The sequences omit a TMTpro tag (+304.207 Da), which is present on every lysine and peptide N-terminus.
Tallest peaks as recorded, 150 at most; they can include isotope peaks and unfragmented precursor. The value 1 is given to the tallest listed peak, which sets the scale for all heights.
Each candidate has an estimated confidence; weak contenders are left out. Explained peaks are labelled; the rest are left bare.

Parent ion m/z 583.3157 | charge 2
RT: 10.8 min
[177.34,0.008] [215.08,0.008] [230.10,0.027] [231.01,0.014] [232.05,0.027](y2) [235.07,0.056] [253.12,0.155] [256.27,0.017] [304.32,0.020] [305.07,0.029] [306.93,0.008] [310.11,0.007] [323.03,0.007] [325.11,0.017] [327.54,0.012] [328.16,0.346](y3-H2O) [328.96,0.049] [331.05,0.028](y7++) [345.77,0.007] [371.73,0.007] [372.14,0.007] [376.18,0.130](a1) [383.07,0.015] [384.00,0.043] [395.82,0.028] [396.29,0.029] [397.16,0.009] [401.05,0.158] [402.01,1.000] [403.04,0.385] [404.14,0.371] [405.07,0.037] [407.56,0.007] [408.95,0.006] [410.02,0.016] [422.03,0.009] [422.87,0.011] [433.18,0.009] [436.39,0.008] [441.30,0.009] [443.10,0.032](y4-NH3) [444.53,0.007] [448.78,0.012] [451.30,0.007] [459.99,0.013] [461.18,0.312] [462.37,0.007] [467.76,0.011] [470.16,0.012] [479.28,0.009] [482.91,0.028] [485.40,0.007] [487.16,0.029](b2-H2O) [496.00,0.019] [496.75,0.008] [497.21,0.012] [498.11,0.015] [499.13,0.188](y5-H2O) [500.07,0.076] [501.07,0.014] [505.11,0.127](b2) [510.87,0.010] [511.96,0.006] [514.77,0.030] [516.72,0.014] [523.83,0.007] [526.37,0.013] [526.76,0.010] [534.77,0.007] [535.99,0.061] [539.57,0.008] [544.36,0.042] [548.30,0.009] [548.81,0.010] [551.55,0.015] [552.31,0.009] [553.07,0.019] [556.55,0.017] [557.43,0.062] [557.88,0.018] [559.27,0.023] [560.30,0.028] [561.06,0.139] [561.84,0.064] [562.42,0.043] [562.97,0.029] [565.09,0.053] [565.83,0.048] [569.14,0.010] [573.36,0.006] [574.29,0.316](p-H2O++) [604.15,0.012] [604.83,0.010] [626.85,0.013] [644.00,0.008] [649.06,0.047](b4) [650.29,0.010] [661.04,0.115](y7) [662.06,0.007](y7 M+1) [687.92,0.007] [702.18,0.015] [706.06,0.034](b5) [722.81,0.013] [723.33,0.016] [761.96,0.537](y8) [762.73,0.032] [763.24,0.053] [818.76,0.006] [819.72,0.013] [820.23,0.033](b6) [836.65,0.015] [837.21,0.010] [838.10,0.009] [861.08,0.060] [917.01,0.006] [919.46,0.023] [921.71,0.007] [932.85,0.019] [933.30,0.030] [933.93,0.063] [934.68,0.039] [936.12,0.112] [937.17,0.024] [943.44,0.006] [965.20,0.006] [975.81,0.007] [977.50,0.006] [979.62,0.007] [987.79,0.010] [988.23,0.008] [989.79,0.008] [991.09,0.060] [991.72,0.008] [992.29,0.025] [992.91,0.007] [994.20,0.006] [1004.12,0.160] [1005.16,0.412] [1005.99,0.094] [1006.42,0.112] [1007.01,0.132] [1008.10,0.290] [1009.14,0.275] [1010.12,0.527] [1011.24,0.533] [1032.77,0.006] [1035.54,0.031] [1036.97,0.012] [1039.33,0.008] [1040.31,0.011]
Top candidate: VTGSGNNGR [90%]
Modifications: only the fixed ones
Calculated mass: 1164.6172 Da
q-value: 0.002
Measured neutral mass: 1164.617 Da
Order taken from the database: G3-S4, G8-R9

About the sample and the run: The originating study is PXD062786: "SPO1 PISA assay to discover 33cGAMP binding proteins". Sample source (organism): Bacillus phage SPO1. The sample: material: phage-infected cell lysate; extract: soluble protein after heat treatment (PISA); multiplexed conditions: buffer control, 3′3′-cGAMP 200 µM, 3′3′-cGG 200 µM; heat gradient 48–58 °C. The peptides result from digestion with trypsin. Run on Orbitrap Eclipse, fragmented with CID. Expect fragment mass errors of up to 0.5 m/z.